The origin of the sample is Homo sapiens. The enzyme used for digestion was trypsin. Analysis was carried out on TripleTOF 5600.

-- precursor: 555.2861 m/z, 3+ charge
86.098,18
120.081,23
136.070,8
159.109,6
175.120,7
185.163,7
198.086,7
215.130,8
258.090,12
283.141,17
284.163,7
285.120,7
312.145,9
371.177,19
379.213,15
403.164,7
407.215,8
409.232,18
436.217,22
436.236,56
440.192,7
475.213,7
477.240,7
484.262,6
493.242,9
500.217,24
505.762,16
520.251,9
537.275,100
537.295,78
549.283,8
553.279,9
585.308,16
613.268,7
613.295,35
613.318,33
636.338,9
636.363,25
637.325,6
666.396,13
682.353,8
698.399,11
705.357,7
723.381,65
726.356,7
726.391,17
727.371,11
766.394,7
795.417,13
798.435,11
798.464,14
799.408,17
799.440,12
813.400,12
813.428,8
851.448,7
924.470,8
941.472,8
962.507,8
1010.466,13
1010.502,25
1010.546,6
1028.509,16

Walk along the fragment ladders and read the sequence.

Precursor m/z 555.2861 at 3+ works out to 1662.836 Da neutral mass.

Reading from the C-terminal end, the y series starts at water plus a proton (19.018):
y1 175.120: +156.102 = R
y3 379.213: +204.093 = a mass that would fit F + G
y4 436.236: +57.023 = G
y5 537.275: +101.039 = T
y6 636.338: +99.063 = V
y7 723.381: +87.043 = S
y8 851.448: +128.067 = Q
The last y ion falls 812.40 short of MH+, which corresponds to an unassigned stretch

For the b series, read from the N-terminus and start from a proton (1.007):
b? 371.177: +370.170 = an unassigned stretch
b? 484.262: +113.085 = L/I
b? 613.295: +129.033 = E
b? 726.391: +113.096 = L/I
b? 813.428: +87.037 = S
b? 941.472: +128.044 = Q
b? 1028.509: +87.037 = S

Putting the steps together: (370.170 Da)LELSQSVTG(204.093 Da)R. This is not a full sequence. L stands for leucine or isoleucine, which have the same mass.

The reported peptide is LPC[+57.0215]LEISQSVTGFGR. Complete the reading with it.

370.170 = LPC[+57.0215] (calculated 370.167)
204.093 = FG (calculated 204.090)
The peptide's calculated mass is 1662.840 Da.

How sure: 98%
Marked peaks:
imm L/I	86.098
imm F	120.081
y1	175.120
b3	371.177
y3	379.213
int(C[+57.0215]LE)	403.164
y4	436.236
b4	484.262
y5-NH3	520.251
y5	537.275
prec-H2O+++	549.283
a5	585.308
b5	613.295
y6	636.338
a6	698.399
y7-H2O	705.357
y7	723.381
b6	726.391
y13++	727.371
b7-H2O	795.417
b7	813.428
y8	851.448
b8-NH3	924.470
b8	941.472
b9-H2O	1010.502
b9	1028.509